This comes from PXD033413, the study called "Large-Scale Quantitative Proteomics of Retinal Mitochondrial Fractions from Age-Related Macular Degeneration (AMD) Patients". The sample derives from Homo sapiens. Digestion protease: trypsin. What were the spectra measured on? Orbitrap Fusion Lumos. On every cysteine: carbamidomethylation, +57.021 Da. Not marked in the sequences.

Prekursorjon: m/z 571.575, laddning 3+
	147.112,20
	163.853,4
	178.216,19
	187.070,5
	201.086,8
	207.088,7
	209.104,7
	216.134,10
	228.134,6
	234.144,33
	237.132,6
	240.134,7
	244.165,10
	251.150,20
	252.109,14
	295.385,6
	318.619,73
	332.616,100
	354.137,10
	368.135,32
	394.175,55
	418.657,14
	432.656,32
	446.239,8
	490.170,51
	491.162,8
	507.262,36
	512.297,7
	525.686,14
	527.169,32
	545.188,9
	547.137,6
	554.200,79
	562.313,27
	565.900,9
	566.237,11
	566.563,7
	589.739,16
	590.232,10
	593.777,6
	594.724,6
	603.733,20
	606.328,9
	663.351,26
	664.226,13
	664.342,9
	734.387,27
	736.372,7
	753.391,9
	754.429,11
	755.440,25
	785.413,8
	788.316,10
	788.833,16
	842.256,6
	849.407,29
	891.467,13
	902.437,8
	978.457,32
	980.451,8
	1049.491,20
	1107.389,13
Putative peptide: HNCDHAEDAGVICSK
Posterior probability: 99%
Alternatives: nothing close
Modifications: only the fixed ones; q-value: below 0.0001; Protein match: Scavenger receptor cysteine-rich type 1 protein M130 (CD163, Q86VB7); Location: 246-260; Protein's organism: Homo sapiens; Order taken from the database: H1-N2, C3-D4
Fragment matches:
- b5^2+, 332.62
- b10^2+, 554.20
- y3, 394.18
- b8^2+, 490.17
- y4, 507.26
- y2, 234.14
- b6^2+, 368.14
- y9, 978.46
- b7^2+, 432.66
- b4, 527.17
- y8, 849.41
- y7, 734.39
- y6, 663.35
- b11^2+, 603.73
- y10, 1049.49
- y1, 147.11
- b9^2+, 525.69
- b2, 252.11
- b10, 1107.39
- b5, 664.23
- precursor-17^3+ M+1, 566.24
- y2-18, 216.13
- b10-18^2+, 545.19
- y5, 606.33
- precursor-17^3+, 565.90
- internal AE, 201.09
- internal HA, 209.10
- y11^2+, 593.78
- internal AGV, 228.13
- b11-18^2+, 594.72
- internal DA, 187.07